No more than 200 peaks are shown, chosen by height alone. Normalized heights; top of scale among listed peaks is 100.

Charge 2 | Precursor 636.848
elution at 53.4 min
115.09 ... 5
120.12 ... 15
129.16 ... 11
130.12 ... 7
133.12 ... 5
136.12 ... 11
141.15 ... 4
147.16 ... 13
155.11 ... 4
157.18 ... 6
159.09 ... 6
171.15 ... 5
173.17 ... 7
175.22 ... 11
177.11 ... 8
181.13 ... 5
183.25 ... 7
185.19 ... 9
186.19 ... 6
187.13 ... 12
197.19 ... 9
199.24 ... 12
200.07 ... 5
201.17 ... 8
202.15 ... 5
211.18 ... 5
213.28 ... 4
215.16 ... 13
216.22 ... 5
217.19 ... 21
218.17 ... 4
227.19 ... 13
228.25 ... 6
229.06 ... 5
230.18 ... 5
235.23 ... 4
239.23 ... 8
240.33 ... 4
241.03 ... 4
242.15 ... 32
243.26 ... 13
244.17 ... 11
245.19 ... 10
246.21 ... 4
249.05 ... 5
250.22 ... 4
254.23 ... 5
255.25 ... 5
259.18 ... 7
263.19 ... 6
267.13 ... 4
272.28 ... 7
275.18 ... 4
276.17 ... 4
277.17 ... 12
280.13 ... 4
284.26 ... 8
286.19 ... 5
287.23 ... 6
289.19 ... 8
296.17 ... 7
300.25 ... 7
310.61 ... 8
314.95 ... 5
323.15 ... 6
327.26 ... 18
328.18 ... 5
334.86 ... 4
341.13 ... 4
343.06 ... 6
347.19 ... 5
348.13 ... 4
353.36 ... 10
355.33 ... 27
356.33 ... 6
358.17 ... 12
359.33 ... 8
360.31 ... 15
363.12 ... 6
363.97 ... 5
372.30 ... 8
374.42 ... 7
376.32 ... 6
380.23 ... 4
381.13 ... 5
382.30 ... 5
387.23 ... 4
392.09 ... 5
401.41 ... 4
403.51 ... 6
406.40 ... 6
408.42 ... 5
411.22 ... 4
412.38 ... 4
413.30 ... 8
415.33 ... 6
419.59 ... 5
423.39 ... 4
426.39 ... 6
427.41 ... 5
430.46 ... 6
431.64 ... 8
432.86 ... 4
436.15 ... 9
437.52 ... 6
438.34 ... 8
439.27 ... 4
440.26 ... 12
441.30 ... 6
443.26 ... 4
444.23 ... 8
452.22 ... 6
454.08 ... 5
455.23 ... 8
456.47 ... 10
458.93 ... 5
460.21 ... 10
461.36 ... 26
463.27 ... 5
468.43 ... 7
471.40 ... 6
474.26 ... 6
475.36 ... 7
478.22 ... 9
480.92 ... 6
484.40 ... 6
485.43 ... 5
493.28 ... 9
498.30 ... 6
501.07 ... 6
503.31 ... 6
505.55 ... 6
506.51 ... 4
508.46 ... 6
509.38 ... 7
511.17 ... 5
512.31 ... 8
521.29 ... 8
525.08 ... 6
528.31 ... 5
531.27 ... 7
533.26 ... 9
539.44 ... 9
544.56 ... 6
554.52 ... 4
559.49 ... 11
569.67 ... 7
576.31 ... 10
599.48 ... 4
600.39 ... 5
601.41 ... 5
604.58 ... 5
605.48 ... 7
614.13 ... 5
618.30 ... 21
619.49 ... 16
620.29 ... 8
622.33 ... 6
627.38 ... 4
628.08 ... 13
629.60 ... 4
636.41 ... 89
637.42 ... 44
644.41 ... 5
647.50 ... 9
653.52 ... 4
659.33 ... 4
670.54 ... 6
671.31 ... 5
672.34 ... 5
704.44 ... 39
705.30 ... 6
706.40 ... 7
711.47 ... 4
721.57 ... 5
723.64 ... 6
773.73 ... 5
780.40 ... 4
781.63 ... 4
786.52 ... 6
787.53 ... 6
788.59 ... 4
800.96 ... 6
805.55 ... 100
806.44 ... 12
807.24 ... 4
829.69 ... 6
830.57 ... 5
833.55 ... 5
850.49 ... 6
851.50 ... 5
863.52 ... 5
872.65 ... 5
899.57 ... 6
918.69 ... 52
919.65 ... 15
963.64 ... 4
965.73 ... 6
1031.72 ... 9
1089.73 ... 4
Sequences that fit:
- AGLLITGADGQTR | 99%
Elemental formula: C53H93N17O19
Backbone bonds with an ion: 9 of 12
Taxon: Deinococcus radiodurans
Neutral mass: 1271.681 Da
Annotation:
y(1)	175.22
y(4)	461.36
y(5)	576.31
y(6)	647.50
y(7)	704.44
y(8)	805.55
y(9)	918.69
y(10)	1031.72
b(2)	129.16
b(3)	242.15
b(4)	355.33
b(5)	468.43
a(4)	327.26
prec-H2O 2+	628.08
b(4) isotope	356.33
y(7) isotope	705.30
y(8) isotope	806.44
y(9) isotope	919.65

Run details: The sample under study is from Deinococcus radiodurans R1 = ATCC 13939 = DSM 20539. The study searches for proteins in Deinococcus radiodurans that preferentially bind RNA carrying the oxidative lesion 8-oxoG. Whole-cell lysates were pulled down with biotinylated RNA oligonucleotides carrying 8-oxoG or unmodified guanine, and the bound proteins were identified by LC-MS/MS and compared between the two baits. Sample details: strain: R1 (ATCC 13939); material: whole-cell lysate; genotype: wild type; treatment: 8-oxoG-modified RNA bait; medium: TGY; time: harvested at OD600 0.8; extract: RNA affinity pull-down eluate. Cleaved with trypsin. Fragmented using HCD. Fragment masses are of low resolution, good to about 0.5 m/z.